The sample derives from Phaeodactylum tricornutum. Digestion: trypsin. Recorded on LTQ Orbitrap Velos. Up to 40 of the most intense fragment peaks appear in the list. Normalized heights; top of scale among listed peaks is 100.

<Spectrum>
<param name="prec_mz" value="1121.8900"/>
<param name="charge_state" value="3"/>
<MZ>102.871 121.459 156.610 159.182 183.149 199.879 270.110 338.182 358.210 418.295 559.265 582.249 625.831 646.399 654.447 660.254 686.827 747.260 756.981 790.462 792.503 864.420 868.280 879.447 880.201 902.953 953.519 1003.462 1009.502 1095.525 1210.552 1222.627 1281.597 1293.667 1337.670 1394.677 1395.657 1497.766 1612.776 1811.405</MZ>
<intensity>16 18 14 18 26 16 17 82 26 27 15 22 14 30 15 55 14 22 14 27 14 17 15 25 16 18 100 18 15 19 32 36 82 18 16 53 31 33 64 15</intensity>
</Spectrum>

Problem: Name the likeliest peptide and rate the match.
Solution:
- (itraq8)-LLDGSYPGDAGFDPLFLADSQ(deam)ALLEDYR | probable, 95%

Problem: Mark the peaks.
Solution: 953.52 = b6, 1281.60 = y11, 338.18 = y2, 1612.78 = b13, 1394.68 = y12, 1222.63 = b9, 1497.77 = b12, 1210.55 = y10, 646.40 = b3, 418.30 = b1, 790.46 = b5, 358.21 = int(PLF), 879.45 = y7, 582.25 = y4, 1095.53 = y9, 1293.67 = b10, 270.11 = int(PGD)

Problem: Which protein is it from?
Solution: Protein fucoxanthin chlorophyll a/c protein (Lhcr10, B7GCV9), residues 57 to 84.

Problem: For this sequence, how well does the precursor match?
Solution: Since the calculated m/z is 1121.8907, the error works out to -0.6 ppm.

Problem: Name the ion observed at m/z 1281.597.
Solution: The peak at m/z 1281.597 is assigned to y11, which represents the last 11 residues (ADSQALLEDYR), charge 1+.